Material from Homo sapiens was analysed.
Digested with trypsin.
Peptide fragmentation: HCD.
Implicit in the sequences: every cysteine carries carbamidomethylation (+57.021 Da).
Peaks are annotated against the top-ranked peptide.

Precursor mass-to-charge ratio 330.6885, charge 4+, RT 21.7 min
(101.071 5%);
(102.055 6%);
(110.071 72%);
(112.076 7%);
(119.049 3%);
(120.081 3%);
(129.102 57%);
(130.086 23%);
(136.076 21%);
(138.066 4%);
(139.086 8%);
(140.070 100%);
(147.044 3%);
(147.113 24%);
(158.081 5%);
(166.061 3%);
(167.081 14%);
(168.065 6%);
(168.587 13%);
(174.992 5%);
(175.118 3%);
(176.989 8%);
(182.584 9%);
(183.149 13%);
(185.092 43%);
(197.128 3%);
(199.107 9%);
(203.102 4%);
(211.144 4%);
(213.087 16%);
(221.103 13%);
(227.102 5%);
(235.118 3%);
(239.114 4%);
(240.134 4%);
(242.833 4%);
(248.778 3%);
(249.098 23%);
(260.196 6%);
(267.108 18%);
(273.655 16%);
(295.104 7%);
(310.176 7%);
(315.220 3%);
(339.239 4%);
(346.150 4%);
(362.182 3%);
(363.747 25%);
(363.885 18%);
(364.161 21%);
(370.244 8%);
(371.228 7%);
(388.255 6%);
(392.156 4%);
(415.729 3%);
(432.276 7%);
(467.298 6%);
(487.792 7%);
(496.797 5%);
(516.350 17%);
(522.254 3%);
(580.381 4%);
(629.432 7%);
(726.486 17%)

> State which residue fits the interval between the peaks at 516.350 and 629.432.
It works out to 113.082, which fits leucine or isoleucine (L/I) (residue mass 113.084).

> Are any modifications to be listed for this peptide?
Negative.

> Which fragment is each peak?
147.113 y1 +K; 260.196 y2 +I; 388.255 y3 +Q; 516.350 y4 +K; 629.432 y5 +L; 315.220 y5^2+; 726.486 y6 +P; 363.747 y6^2+; 242.833 y6^3+; 432.276 y7^2+ +H; 496.797 y8^2+ +E; 363.885 y9^3+ +P; 129.102 y1-18; 130.086 y1-17; 370.244 y3-18; 371.228 y3-17; 487.792 y8-18^2+; 213.087 b2-18; 102.055 a1; 203.102 a2; 339.239 int. PLK; 346.150 int. PEH-18; 364.161 int. PEH; 467.298 int. PLKQ; 580.381 int. PLKQI; 101.071 imm. Q; 110.071 imm. H

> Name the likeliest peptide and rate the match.
ETPEHPLKQIK - 99%

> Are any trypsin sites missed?
1; cleavage was missed after K8.

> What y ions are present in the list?
y1, y2, y3, y4, y5, y6, y7, y8 and y9.

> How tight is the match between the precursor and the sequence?
The calculated m/z comes out at 330.6884, for an error of +0.3 ppm.